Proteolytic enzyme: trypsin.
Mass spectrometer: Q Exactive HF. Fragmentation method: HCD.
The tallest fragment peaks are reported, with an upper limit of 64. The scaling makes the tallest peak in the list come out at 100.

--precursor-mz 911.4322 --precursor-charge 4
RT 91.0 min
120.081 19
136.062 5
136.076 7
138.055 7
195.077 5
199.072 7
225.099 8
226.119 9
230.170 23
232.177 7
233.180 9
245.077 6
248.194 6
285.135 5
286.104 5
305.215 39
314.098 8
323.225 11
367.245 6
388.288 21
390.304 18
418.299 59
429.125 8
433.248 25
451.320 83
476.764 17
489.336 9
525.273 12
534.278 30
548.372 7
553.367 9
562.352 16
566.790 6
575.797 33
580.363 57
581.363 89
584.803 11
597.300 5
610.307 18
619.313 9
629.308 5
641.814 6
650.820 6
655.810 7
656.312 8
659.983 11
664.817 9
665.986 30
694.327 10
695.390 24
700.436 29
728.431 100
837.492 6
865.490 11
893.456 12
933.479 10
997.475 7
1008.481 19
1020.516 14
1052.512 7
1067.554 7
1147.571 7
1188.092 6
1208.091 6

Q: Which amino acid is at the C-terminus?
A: Lysine, K.

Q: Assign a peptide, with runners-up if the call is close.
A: (tmtpro)-LYFHSDTC(cam)LPLRPQEM(ox)EVDS(ph)EDEK(tmtpro)
Posterior probability: 0.98
Not ruled out: none found

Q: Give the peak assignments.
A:
| m/z | ion |
|---|---|
| 120.081 | F immonium |
| 136.076 | Y immonium |
| 225.099 | HS internal |
| 226.119 | PQ internal |
| 245.077 | ED internal |
| 285.135 | FH internal |
| 305.215 | cleaved tag |
| 367.245 | PLR internal |
| 390.304 | a1 |
| 418.299 | b1 |
| 433.248 | b4^2+ |
| 451.320 | y1 |
| 476.764 | b5^2+ |
| 525.273 | b6-18^2+ |
| 534.278 | b6^2+ |
| 553.367 | a2 |
| 562.352 | y2-18 |
| 575.797 | b7-18^2+ |
| 580.363 | y2 |
| 581.363 | b2 |
| 584.803 | b7^2+ |
| 655.810 | b8-18^2+ |
| 656.312 | b8-18^2+ 13C |
| 664.817 | b8^2+ |
| 695.390 | y3 |
| 700.436 | a3 |
| 728.431 | b3 |
| 837.492 | a4 |
| 865.490 | b4 |
| 893.456 | y5-98 |
| 1008.481 | y6-98 |
| 1052.512 | y15-98^2+ |
| 1067.554 | b6 |